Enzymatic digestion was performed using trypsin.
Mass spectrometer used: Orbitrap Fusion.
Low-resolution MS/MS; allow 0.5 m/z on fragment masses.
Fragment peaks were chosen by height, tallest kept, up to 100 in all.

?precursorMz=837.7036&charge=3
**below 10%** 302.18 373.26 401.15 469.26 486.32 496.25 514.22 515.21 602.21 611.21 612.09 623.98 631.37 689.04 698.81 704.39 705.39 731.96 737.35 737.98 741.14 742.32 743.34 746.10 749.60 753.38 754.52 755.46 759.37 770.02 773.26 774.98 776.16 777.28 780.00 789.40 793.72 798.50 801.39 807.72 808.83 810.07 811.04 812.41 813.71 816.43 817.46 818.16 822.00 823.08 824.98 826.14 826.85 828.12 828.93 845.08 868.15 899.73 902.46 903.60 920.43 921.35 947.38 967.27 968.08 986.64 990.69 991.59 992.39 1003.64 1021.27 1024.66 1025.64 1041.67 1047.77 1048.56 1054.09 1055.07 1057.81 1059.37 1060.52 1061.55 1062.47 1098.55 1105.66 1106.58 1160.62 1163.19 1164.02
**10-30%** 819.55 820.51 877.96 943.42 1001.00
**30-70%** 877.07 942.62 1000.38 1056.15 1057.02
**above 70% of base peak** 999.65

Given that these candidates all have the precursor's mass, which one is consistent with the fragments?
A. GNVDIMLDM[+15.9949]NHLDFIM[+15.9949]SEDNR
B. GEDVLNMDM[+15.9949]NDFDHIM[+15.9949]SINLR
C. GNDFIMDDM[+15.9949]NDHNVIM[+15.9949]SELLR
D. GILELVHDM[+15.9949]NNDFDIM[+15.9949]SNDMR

B: GEDVLNMDM[+15.9949]NDFDHIM[+15.9949]SINLR. The b and y ion matches total 5 for A, 19 for B, 8 for C and 4 for D.

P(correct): 98%
Fragment annotation: b3 302.18; b4 401.15; b5 514.22; y12++ 746.10; b7 759.37; b14-H2O++ 816.43; y13++ 819.55; y14++ 877.07; y15++ 942.62; y8 or y16++ 999.65; y17++ 1056.15